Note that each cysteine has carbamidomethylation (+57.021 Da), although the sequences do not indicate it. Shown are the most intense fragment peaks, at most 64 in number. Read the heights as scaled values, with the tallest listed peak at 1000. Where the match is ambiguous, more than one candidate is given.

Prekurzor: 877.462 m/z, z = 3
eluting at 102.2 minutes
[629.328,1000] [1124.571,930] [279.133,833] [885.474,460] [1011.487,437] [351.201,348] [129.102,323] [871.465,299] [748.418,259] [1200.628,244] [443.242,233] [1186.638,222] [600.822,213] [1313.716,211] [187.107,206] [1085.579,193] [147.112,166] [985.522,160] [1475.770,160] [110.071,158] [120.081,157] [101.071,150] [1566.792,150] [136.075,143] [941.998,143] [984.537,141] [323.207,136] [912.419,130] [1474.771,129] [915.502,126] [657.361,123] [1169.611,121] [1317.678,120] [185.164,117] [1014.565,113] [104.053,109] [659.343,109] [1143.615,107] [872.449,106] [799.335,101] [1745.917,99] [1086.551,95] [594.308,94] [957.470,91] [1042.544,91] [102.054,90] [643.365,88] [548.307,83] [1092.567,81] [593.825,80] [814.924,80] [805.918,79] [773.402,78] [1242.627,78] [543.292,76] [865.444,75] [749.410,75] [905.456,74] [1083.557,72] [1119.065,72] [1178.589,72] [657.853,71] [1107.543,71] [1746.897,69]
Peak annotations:
- 147.112: y1 +K
- 548.307: y5
- 748.418: y7 +SI
- 885.474: y8 +H
- 443.242: y8^2+
- 984.537: y9 +V
- 1085.579: y10 +T
- 543.292: y10^2+
- 1186.638: y11 +T
- 593.825: y11^2+
- 1317.678: y12 +M
- 659.343: y12^2+
- 915.502: b8
- 1014.565: b9 +V
- 1143.615: b10 +E
- 1200.628: b11 +G
- 600.822: b11^2+
- 1313.716: b12 +L
- 657.361: b12^2+
- 773.402: b14^2+ +MT
- 1745.917: b16 +TV
- 941.998: b17^2+ +H
- 985.522: b18^2+ +S
- 1092.567: b20^2+ +IT
- 1242.627: b23^2+ +ATQ
- 129.102: y1-H2O
- 643.365: y6-H2O
- 1169.611: y11-NH3
- 814.924: b15-H2O^2+
- 1083.557: b20-H2O^2+
- 185.164: a2
- 871.465: parent-H2O^3+
- 101.071: immonium Q
- 102.054: immonium E
- 104.053: immonium M
- 110.071: immonium H
- 120.081: immonium F
Shortlist:
* VINDRFGIVEGLMTTVHSITATQK (fairly confident)
Modifications: none; Formula: C115H192N32O36S; Bonds covered: 14 of 23; Stretches of unproven order: V1-I8, A21-Q23

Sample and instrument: Sample details: material: tempeh; extract: SDS lysate, S-Trap tryptic peptides. The protease here was trypsin. Data were collected with HCD fragmentation on Orbitrap Exploris 480.